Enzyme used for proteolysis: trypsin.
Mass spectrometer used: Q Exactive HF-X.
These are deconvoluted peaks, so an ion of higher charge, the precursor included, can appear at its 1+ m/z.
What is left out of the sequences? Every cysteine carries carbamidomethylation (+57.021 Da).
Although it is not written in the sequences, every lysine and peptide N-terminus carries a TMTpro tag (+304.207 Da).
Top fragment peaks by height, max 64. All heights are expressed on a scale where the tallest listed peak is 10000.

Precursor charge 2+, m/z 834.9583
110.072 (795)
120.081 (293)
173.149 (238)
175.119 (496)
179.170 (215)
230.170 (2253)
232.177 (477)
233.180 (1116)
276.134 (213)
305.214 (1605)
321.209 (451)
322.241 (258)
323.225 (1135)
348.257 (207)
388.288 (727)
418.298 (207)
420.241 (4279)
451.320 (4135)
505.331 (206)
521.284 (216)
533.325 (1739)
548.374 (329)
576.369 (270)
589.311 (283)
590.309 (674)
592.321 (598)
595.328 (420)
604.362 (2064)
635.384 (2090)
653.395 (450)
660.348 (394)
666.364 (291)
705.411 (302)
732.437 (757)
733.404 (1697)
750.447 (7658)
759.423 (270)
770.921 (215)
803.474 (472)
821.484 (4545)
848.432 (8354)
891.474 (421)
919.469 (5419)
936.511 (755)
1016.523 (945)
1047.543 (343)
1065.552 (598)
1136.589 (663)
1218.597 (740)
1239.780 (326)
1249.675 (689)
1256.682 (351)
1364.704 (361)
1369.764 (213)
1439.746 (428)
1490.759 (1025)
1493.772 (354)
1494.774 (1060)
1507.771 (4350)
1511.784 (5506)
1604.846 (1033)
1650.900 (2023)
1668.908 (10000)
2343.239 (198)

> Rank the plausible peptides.
DLAEDAPW[+15.9949]K (confidence 90%)

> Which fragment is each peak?
parent (1668.908), b5 (848.432), y3 (750.447), b6 (919.469), y4 (821.484), b1 (420.241), y1 (451.320), y2-H2O (635.384), b3 (604.362), b2 (533.325), b4 (733.404), cleaved tag (305.214), b7 (1016.523), y3-H2O (732.437), y5 (936.511), b8 (1218.597), y8 (1249.675), y7 (1136.589), y6 (1065.552), y4-H2O (803.474), y2 (653.395), a6 (891.474), y6-H2O (1047.543), a4 (705.411), a3 (576.369), a2 (505.331)

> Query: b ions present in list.
b1, b2, b3, b4, b5, b6, b7 and b8.